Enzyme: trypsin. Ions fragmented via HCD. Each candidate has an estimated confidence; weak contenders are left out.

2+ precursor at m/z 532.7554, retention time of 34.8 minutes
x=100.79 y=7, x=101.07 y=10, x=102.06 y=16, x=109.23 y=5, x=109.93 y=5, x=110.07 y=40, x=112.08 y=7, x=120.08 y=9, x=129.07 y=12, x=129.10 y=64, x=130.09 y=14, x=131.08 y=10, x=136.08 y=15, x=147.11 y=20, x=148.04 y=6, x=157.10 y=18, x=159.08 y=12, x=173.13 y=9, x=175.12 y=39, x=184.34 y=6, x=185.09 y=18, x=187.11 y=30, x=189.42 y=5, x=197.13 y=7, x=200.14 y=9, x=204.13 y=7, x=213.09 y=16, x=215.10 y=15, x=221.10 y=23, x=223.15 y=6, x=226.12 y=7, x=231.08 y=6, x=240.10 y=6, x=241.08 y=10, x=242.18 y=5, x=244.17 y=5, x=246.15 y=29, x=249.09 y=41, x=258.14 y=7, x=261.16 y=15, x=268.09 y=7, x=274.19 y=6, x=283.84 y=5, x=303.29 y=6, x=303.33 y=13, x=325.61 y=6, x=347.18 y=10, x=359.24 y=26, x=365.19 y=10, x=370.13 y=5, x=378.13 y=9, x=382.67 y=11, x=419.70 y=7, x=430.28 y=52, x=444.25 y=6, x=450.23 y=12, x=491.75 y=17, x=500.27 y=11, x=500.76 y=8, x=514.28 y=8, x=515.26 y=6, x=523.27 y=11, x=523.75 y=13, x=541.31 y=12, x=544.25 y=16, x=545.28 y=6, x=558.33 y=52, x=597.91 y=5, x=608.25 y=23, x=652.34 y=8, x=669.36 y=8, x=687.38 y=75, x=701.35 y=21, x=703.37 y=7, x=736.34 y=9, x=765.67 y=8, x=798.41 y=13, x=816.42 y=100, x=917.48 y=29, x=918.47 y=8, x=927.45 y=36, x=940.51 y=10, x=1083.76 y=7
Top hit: M[Oxidation]TEEQALAR (firm)
Mods: oxidation on M1; Molecular formula: C42H73N13O17S; Theoretical neutral mass: 1063.4968 Da; Precursor error: -0.5 ppm; Explained intensity: 45%; Bond coverage: 8 of 8; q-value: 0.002; Order taken from the database: none
Annotated peaks:
m/z 175.12: y1
m/z 246.15: y2
m/z 359.24: y3
m/z 430.28: y4
m/z 558.33: y5
m/z 687.38: y6
m/z 816.42: y7
m/z 917.48: y8
m/z 249.09: b2
m/z 378.13: b3
m/z 541.31: y5-NH3
m/z 669.36: y6-H2O
m/z 798.41: y7-H2O
m/z 450.23: y8-H2O^2
m/z 185.09: b2-CH4SO
m/z 231.08: b2-H2O
m/z 221.10: a2
m/z 523.75: precursor-H2O^2
m/z 101.07: immonium Q
m/z 102.06: immonium E